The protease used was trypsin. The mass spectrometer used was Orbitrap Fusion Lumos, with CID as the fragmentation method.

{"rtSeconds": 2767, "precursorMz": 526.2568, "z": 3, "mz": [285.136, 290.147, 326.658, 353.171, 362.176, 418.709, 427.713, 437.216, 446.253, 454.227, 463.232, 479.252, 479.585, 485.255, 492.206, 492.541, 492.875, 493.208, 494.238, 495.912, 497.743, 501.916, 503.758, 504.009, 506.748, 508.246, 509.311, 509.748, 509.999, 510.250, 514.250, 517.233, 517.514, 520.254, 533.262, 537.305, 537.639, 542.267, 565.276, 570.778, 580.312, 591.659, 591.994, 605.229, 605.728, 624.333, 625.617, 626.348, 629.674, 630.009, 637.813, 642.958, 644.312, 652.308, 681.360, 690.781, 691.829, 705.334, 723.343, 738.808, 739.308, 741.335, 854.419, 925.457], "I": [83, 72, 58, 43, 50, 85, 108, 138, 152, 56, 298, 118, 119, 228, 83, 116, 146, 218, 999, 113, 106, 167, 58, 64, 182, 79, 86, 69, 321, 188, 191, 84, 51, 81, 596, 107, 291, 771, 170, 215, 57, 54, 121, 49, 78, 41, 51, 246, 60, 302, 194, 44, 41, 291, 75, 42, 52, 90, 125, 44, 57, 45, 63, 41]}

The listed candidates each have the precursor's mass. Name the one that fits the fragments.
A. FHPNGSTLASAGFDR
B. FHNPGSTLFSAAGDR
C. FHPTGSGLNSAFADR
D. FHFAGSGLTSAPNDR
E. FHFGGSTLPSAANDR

Answer A: FHPNGSTLASAGFDR.

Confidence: 99%
Marked peaks:
- 285.136: b2
- 290.147: y2
- 326.658: y6^2
- 353.171: y7-H2O^2
- 362.176: y7^2
- 427.713: b8^2
- 437.216: y3
- 454.227: b9-H2O^2
- 463.232: b9^2
- 494.238: y4
- 497.743: b10-H2O^2
- 503.758: y10-H2O^2
- 506.748: b10^2
- 520.254: precursor-H2O^3
- 533.262: b11-H2O^2
- 542.267: b11^2
- 565.276: y5
- 570.778: b12^2
- 637.813: y13-H2O^2
- 644.312: b13^2
- 652.308: y6
- 705.334: y7-H2O
- 723.343: y7
- 741.335: b7
- 854.419: b8
- 925.457: b9